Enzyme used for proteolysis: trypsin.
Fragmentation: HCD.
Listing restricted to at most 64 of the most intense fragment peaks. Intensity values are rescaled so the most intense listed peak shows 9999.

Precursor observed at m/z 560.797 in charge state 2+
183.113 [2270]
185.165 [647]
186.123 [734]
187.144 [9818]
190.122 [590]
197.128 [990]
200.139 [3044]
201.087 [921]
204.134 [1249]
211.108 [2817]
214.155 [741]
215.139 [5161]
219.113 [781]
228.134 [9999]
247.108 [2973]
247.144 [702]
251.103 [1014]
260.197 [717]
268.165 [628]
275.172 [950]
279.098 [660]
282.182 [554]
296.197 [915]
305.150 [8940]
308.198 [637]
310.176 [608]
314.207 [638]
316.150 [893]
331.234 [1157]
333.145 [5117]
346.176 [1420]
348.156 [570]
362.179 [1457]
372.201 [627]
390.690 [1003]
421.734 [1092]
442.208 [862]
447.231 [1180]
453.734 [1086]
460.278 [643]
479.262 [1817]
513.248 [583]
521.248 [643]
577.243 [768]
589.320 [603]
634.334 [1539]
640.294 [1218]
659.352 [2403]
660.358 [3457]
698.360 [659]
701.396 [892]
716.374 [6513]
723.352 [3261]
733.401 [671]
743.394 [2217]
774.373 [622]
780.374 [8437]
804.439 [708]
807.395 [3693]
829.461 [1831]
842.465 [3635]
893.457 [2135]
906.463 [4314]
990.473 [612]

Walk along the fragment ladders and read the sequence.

In neutral form, the 2+ precursor at m/z 560.797 has a mass of 1119.579 Da.

y series, read from the C-terminus, starting from water plus a proton (19.018):
y2 260.197: +241.179 = a gap that could be K + L/I
y3 331.234: +71.037 = A
y4 460.278: +129.044 = E
y5 589.320: +129.042 = E
y6 660.358: +71.038 = A
y7 807.395: +147.037 = M(+15.99)
y8 906.463: +99.068 = V
Last y -> MH+ (whole peptide): 214.12 = a gap that could be L/I + T

b series from the N-terminal end, starting value H+ (1.007):
b2 215.139: +214.132 = a gap that could be L/I + T
b3 314.207: +99.068 = V

So far the sequence reads {214.132}VM[Oxidation]AEEA{241.179}, with masses in place of the unread parts.

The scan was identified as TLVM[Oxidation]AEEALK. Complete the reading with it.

214.132: TL, 214.132 by calculation
241.179: LK, 241.179 by calculation
Calculated mass 1119.585 Da; observed 1119.579 Da.

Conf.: probable
Assignments:
260.20	y2
331.23	y3
460.28	y4
589.32	y5
660.36	y6
807.40	y7
906.46	y8
453.73	y8(2+)
215.14	b2
314.21	b3
743.39	y7-CH4SO
842.47	y8-CH4SO
421.73	y8-CH4SO(2+)
197.13	b2-H2O
296.20	b3-H2O
187.14	a2
Apparently also in the isolation window: LNIGPM[Oxidation]GFAGK (2+, m/z 560.80): y2 204.13, b2 228.13, y3 275.17, y5 479.26, y7 723.35, y8 780.37, y9 893.46